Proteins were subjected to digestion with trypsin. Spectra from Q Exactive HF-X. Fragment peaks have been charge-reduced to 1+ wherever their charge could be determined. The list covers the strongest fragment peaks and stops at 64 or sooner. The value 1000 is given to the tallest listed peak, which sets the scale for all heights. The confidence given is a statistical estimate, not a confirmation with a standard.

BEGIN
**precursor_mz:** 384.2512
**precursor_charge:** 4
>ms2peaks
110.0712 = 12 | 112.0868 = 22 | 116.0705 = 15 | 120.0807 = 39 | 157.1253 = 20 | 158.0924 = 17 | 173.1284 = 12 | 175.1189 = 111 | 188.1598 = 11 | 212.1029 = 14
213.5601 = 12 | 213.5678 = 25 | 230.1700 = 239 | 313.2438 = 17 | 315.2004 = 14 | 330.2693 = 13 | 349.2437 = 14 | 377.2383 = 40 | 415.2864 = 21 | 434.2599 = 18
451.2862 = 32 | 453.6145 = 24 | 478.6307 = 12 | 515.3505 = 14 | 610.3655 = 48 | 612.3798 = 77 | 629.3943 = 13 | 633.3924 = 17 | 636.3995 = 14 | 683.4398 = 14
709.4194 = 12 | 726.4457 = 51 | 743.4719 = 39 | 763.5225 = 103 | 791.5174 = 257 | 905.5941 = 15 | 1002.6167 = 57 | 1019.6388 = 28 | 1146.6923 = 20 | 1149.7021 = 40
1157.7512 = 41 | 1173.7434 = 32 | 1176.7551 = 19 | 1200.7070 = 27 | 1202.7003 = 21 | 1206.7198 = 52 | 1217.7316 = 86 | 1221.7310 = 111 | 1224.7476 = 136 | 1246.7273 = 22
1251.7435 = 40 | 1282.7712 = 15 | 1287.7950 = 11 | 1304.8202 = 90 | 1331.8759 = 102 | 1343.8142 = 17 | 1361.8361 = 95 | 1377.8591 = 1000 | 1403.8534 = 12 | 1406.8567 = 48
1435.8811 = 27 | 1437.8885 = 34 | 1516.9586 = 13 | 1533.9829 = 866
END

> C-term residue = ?
Arginine, i.e. R.

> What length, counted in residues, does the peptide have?
7 residues in total.

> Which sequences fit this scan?
(tmt)-FGK(tmt)PNK(tmt)R (confidence 99%)

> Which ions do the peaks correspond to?
175.1189 [y1], 743.4719 [y4], 1157.7512 [y6], 377.2383 [b1], 434.2599 [b2], 791.5174 [b3], 1002.6167 [b5], 158.0924 [y1-NH3], 515.3505 [y2-NH3], 629.3943 [y3-NH3], 315.2004 [y3-NH3++], 726.4457 [y4-NH3], 349.2437 [a1], 763.5225 [a3], 1533.9829 [p], 112.0868 [R-NH3 immonium], 120.0807 [F immonium], 230.1700 [whole tag]

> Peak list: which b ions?
b1, b2, b3 and b5.

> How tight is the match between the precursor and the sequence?
The m/z should be 384.2513 in theory, so the error is -0.2 ppm.

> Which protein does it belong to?
Hepatoma-derived growth factor (HDGF, P51858), residues 73 to 79 (shared; other genes: 1).